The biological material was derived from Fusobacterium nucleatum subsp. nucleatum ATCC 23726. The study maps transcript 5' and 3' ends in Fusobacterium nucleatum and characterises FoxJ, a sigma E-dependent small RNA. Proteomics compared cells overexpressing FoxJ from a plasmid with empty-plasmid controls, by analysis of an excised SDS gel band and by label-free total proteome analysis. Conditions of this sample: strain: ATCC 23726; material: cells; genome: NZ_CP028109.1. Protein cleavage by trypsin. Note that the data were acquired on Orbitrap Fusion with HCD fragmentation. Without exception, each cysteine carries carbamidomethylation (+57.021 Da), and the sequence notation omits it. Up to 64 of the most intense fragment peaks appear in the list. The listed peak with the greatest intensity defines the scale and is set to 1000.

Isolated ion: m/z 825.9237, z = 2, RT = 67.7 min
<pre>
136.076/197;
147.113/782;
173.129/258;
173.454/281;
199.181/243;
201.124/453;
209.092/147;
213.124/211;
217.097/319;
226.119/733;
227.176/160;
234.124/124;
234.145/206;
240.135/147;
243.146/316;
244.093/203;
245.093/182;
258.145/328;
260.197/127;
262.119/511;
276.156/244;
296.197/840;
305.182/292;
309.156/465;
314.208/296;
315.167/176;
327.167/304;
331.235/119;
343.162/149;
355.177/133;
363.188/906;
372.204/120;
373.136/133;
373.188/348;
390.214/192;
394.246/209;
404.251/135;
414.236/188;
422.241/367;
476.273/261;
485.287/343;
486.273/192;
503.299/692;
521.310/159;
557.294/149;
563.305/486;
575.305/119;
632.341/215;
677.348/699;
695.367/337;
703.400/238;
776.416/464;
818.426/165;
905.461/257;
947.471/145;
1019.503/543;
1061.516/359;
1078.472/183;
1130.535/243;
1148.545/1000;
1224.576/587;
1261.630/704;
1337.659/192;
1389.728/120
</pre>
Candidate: FNKLENEVNSLSEK
Certainty: 99%
PTMs: none
Elemental formula: C71H115N19O26
Theoretical neutral mass: 1649.8261 Da
Share of listed intensity explained: 56%
Bonds covered: 12 of 13
Protein match: Uncharacterized protein (HMPREF0397_0243, D5RAK8)
Taxon: Fusobacterium nucleatum
Observed mass: 1649.833 Da
Order not fixed by the main ion series: F1-N2
What each peak is: y1 (147.113); a2 (234.124); internal NK (243.146); internal EN (244.093); b2-NH3 (245.093); y2-H2O (258.145); b2 (262.119); y2 (276.156); internal NSL (315.167); internal NEV (343.162); y3 (363.188); b3-H2O (372.204); internal ENE (373.136); b3-NH3 (373.188); b3 (390.214); internal VNSL (414.236); y4 (476.273); b4-H2O (485.287); b4-NH3 (486.273); b4 (503.299); y5 (563.305); b5 (632.341); y6 (677.348); y12++ (695.367); y7 (776.416); y8 (905.461); y9 (1019.503); y10-H2O (1130.535); y10 (1148.545); y11 (1261.630); y12 (1389.728)
Probable co-eluting peptide: LSIIYNEDKEDAIK/2 at m/z 825.93, with b2 (201.124); y2 (260.197); b3 (314.208); y3 (331.235); y5 (575.305); y6 (703.400); y7 (818.426); y8 (947.471); y9 (1061.516); y10 (1224.576); y11 (1337.659)